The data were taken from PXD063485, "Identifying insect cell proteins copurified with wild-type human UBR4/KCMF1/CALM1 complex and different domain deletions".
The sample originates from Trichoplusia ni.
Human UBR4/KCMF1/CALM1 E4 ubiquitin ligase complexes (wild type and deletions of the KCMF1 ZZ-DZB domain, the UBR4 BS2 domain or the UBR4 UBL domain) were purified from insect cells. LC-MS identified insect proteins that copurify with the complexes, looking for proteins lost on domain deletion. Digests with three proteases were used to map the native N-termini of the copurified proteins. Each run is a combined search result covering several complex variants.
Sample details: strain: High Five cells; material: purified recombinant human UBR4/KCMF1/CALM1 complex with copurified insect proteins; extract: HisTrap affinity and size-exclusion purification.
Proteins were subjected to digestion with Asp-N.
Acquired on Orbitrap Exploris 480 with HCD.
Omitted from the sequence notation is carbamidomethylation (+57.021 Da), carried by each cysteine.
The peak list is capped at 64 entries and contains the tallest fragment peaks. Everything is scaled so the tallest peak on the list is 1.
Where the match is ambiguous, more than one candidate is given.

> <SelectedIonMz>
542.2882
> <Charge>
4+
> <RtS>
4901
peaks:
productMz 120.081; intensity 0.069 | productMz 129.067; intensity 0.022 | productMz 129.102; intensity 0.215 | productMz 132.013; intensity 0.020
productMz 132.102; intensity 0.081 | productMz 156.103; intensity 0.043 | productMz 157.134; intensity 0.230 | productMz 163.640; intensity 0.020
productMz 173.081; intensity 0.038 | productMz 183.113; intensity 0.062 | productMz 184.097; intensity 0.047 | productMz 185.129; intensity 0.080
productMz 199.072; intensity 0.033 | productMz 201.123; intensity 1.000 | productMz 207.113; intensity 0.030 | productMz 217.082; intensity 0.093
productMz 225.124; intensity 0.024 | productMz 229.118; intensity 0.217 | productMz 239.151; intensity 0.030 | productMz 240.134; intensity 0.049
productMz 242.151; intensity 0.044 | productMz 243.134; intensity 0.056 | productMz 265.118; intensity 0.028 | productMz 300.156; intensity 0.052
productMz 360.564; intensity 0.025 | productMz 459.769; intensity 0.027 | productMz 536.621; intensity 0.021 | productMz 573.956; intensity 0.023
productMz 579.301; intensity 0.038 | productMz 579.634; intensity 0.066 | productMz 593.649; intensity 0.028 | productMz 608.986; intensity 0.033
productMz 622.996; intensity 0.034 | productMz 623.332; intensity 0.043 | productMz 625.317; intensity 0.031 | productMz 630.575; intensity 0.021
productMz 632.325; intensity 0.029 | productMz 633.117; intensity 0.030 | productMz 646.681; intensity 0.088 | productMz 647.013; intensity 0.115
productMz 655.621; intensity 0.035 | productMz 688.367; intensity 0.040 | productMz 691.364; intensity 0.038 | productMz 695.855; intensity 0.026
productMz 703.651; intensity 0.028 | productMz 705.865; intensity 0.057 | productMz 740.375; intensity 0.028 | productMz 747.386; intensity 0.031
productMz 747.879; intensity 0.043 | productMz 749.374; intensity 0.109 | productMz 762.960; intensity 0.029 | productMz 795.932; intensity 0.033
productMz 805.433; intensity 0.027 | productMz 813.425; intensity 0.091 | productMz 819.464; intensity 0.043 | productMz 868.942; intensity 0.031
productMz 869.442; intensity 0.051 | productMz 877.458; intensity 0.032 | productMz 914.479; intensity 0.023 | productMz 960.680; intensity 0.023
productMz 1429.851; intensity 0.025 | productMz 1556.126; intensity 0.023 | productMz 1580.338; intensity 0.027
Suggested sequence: DLALQKSFSEEVKKSQSEL (99%)
Calculated monoisotopic mass: 2165.1216 Da; Species: Trichoplusia ni; Observed mass: 2165.124 Da
Annotation:
imm(F)	120.081
y1	132.102
int. LA-CO	157.134
int. LA	185.129
int. SE-H2O	199.072
a2	201.123
int. SE	217.082
b2	229.118
int. LQ	242.151
y2-H2O	243.134
b3	300.156
y8++	459.769
y16+++	622.996
y11-H2O++	623.332
y11++	632.325
y17+++	646.681
y17+++ M+1	647.013
y6	691.364
y12++	705.865
y13-H2O++	740.375
y13++	749.374
y14++	813.425
y7	819.464
y15-NH3++	868.942
y15-NH3++ M+1	869.442
y15++	877.458